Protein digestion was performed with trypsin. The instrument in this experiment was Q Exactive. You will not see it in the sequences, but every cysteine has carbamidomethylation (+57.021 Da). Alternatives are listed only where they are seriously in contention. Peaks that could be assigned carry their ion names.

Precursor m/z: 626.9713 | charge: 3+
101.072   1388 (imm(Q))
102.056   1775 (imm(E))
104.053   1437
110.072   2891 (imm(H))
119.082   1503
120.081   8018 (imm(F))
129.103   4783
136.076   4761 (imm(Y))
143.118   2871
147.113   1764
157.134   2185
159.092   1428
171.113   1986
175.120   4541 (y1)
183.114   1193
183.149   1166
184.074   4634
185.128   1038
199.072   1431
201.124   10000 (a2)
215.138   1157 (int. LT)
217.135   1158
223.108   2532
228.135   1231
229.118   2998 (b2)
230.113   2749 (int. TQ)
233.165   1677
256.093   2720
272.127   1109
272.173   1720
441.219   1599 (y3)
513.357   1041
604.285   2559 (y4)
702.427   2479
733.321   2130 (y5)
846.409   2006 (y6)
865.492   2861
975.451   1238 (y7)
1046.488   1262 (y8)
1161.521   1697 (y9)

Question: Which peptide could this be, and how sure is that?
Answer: DLTQFLDAELEYHER - 90%

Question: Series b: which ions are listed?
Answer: b2.